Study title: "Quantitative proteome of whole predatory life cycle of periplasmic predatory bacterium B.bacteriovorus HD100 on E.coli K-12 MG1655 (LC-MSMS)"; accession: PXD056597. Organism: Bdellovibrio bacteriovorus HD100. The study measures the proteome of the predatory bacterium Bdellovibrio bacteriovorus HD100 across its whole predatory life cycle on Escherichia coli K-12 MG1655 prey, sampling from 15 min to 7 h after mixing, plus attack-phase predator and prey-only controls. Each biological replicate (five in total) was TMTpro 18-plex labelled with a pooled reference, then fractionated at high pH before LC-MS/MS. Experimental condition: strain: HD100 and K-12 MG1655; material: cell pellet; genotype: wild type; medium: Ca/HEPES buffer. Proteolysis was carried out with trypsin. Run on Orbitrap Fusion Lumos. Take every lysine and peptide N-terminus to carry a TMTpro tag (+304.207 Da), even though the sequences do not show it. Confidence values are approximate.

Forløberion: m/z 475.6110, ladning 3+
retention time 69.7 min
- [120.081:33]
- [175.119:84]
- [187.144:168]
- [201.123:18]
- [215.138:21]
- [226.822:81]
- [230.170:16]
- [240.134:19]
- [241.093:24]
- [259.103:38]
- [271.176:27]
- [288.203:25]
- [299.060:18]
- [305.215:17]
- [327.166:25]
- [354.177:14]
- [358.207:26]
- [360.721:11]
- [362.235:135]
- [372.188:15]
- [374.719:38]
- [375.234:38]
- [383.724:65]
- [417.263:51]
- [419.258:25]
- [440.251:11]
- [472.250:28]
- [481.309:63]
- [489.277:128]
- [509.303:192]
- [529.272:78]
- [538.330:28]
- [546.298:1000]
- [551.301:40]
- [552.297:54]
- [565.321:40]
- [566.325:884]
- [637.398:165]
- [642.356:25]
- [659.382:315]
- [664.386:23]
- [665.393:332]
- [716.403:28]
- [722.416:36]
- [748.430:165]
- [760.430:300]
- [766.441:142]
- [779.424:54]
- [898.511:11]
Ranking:
  GFGVTLGNSLR, 0.99
Modifications: only the fixed ones
Chemical formula: C57[13C]7H106N16[15N]2O18
Calculated mass: 1423.8108 Da
Precursor error: +0.3 ppm
Protein match: DNA-directed RNA polymerase subunit alpha (rpoA, Q6MJ36)
Species: Bdellovibrio bacteriovorus
Residues the ladder does not order: none
Peak labels:
m/z 120.081: Imm-F
m/z 175.119: y1
m/z 187.144: internal TL-CO
m/z 201.123: internal VT
m/z 215.138: internal TL
m/z 241.093: internal GNS-H2O
m/z 259.103: internal GNS
m/z 271.176: y2-NH3
m/z 288.203: y2
m/z 305.215: cleaved tag
m/z 358.207: y3-NH3
m/z 362.235: b1
m/z 372.188: internal LGNS
m/z 375.234: y3
m/z 472.250: y4-NH3
m/z 481.309: a2
m/z 489.277: y4
m/z 509.303: b2
m/z 529.272: y5-NH3
m/z 538.330: a3
m/z 546.298: y5
m/z 566.325: b3
m/z 637.398: a4
m/z 642.356: y6-NH3
m/z 659.382: y6
m/z 665.393: b4
m/z 748.430: b5-H2O
m/z 760.430: y7
m/z 766.441: b5
m/z 898.511: y9-H2O